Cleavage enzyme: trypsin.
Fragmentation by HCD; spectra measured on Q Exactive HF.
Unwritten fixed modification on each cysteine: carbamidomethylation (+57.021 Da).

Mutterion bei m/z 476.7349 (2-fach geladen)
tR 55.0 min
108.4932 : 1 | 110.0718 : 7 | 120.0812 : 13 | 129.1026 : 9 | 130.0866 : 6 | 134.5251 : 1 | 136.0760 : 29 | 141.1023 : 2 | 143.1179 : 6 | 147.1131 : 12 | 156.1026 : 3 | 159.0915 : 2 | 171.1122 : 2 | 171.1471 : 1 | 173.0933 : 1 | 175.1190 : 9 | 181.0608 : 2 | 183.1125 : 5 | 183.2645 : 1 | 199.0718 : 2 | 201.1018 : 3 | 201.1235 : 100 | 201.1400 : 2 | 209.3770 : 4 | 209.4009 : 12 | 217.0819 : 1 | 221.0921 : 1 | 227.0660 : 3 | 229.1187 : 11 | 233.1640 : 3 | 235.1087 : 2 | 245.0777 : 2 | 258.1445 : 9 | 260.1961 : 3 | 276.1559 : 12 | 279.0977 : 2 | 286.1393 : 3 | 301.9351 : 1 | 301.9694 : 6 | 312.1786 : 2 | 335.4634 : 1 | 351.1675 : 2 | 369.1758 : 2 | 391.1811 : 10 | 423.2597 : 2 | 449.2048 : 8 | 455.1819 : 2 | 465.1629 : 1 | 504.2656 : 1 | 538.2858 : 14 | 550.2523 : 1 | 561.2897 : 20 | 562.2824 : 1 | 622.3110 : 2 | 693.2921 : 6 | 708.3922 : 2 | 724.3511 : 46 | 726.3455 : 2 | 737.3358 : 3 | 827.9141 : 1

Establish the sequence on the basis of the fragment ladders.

From precursor m/z 476.7349 and charge 2+, the neutral mass comes to 951.455 Da.

y ladder as read from the C-terminus, with water plus a proton (19.018) as the base:
y1 147.1131: +128.0953 = K
y2 276.1559: +129.0428 = E
y3 391.1811: +115.0252 = D
y4 504.2656: +113.0845 = L/I
y5 561.2897: +57.0241 = G
y6 724.3511: +163.0614 = Y
Remaining mass between the last y ion and MH+: 228.11 = a gap that may be D + L/I, or E + V, or M + P (this step gives no order)

Reading from the N-terminal end, the b series starts at a proton (1.007):
b2 229.1187: +228.1114 = a gap that may be D + L/I, or E + V, or M + P (this step gives no order)
b4 449.2048: +220.0861 = a gap that may be G + Y (this step gives no order)
b5 562.2824: +113.0776 = L/I
What is left from the last b ion to MH+ less water: 372.17 = tentatively W + W

What the steps support is {228.1114}YGLDEK; they leave the rest open. L stands for leucine or isoleucine, which have the same mass.

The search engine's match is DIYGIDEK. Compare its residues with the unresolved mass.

Gap 228.1114 -> DI (228.111)
The whole peptide comes to 951.455 Da, against 951.455 measured.

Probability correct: 99%
Peak assignments: 147.1131 = y1 +K, 276.1559 = y2 +E, 391.1811 = y3 +D, 504.2656 = y4 +I, 561.2897 = y5 +G, 724.3511 = y6 +Y, 229.1187 = b2 +DI, 449.2048 = b4 +YG, 562.2824 = b5 +I, 129.1026 = y1-H2O, 130.0866 = y1-NH3, 258.1445 = y2-H2O, 201.1235 = a2, 143.1179 = int. GI-CO, 171.1122 = int. GI, 217.0819 = int. DE-CO, 221.0921 = int. YG, 227.0660 = int. DE-H2O, 245.0777 = int. DE, 286.1393 = int. GID, 136.0760 = imm(Y)